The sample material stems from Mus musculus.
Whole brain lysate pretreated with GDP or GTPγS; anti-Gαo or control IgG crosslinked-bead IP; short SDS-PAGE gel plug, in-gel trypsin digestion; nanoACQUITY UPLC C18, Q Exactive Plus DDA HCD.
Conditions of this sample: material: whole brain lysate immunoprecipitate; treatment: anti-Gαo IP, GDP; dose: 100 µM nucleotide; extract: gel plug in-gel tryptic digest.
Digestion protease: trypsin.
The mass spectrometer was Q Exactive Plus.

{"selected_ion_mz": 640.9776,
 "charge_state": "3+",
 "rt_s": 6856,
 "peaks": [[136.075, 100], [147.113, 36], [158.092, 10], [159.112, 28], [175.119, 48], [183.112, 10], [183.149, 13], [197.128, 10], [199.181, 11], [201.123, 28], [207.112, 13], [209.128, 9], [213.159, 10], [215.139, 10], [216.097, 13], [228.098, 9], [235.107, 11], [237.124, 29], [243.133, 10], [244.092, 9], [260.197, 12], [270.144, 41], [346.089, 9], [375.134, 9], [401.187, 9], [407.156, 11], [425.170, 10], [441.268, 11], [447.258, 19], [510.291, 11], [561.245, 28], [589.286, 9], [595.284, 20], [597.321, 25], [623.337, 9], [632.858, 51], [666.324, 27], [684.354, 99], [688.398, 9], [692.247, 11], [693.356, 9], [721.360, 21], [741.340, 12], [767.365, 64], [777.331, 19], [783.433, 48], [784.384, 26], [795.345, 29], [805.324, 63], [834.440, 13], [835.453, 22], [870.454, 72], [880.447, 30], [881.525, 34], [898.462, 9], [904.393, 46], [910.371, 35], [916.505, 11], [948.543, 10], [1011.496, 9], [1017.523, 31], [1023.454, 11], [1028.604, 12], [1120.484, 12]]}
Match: YC(cam)SHSGLVFSVSSSYIK 99%
Chemical formula: C86H129N21O27S
Theoretical neutral mass: 1919.9087 Da
Error: +1.2 ppm
Intensity explained: 37%
Protein: Kinesin-like protein KIF21B (Kif21b, Q9QXL1)
Protein's organism: Mus musculus
Order taken from the database: Y1-G6, S10-V11, S14-Y15
Annotation:
136.075: Y immonium
147.113: y_1
260.197: y_2
447.258: internal LVFS
510.291: y_4
597.321: y_5
684.354: y_6
692.247: b_6
777.331: a_7
805.324: b_7
870.454: y_8
904.393: b_8
1017.523: y_9
1120.484: b_10-H2O